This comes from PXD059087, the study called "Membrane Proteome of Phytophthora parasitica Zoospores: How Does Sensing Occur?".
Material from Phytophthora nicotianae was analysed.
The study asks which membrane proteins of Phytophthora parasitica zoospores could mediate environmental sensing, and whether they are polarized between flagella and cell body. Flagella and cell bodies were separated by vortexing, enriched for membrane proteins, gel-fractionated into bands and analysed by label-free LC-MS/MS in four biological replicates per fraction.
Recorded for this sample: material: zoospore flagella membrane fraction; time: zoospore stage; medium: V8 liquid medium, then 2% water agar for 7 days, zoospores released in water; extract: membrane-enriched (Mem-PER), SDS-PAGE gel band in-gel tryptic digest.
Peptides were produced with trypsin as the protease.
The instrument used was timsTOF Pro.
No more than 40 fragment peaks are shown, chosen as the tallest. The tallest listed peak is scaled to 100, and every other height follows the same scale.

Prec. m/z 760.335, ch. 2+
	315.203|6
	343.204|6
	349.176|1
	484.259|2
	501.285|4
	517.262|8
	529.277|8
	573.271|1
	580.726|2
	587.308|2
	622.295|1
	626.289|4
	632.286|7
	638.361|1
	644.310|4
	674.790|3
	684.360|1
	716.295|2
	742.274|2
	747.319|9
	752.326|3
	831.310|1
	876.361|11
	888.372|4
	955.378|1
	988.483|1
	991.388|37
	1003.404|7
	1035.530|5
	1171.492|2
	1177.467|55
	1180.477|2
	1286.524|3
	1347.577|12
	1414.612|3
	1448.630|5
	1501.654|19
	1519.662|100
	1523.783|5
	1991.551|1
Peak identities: 315.203 = a4, 343.204 = b4, 349.176 = y3, 501.285 = a5, 517.262 = y5, 529.277 = b5, 580.726 = y10-17^2, 626.289 = b6-18, 632.286 = y6, 644.310 = b6, 716.295 = y13-17^2, 747.319 = y7, 876.361 = y8, 888.372 = b8, 991.388 = y9, 1003.404 = b9, 1171.492 = b11, 1177.467 = y10, 1286.524 = b12, 1347.577 = y12, 1448.630 = y13, 1519.662 = prec
Top candidate: ATGLWDEDDPADSK
Certainty: very strong, 99%
Calculated mass: 1518.6474 Da; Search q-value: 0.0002; Cleavage: one end was not made by the enzyme; Stretches of unproven order: G3-L4, P10-A11, S13-K14